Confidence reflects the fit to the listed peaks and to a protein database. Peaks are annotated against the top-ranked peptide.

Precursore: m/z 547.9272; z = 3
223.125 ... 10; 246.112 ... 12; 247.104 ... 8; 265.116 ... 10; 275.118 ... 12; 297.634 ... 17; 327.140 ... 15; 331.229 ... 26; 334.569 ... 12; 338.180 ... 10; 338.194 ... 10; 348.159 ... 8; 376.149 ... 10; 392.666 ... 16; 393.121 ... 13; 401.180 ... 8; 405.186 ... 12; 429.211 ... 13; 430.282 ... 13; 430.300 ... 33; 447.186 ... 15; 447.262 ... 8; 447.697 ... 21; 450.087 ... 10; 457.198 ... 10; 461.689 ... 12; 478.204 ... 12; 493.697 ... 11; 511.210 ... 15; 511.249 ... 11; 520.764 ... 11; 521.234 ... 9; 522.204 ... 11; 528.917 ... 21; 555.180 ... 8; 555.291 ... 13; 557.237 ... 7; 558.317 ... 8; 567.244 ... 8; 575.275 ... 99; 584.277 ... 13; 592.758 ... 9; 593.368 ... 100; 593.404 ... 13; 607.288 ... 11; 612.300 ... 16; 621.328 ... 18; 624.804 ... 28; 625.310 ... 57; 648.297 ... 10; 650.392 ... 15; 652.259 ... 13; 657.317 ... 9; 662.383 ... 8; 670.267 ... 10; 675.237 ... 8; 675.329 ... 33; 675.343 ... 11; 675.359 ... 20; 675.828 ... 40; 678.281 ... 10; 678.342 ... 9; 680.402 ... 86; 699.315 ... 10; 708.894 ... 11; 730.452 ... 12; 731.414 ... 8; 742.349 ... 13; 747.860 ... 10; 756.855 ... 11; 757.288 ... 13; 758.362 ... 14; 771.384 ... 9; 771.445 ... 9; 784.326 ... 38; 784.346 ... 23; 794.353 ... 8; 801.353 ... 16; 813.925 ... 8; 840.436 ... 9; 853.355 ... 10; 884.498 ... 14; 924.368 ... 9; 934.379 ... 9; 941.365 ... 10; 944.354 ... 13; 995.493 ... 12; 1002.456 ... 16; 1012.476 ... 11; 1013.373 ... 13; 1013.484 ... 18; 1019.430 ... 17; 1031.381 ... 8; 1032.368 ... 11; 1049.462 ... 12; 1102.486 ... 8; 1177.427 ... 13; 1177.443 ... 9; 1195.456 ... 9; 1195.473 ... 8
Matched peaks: 331.23: y3 | 430.30: y4 | 593.37: y5 | 680.40: y6 | 840.44: y7 | 1012.48: y9 | 575.28: y10++ | 624.80: y11++ | 675.33: y12++ | 756.86: y13++ | 662.38: y6-H2O | 747.86: y13-H2O++ | 376.15: b3-H2O | 784.33: b7-H2O | 392.67: b7-H2O++ | 944.35: b8-H2O | 1031.38: b9-H2O | 265.12: a2 | 338.18: internal TVH | 447.26: internal YVLA | 675.83: y12++ isotope
Proposed sequence: EYTVHGDC[+57.0215]SYVLAK (very high)
Mods: carbamidomethylation on C8
Calculated mass: 1640.7505 Da
Error: +5.7 ppm
Explained intensity: 38%
Cleavages seen: 10 of 13
Precursor neutral mass: 1640.760 Da

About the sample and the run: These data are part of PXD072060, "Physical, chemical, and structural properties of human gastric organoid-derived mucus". The study's record names Homo sapiens and Sus scrofa domesticus. Digestion enzyme: trypsin. Run on Bruker Daltonics timsTOF series.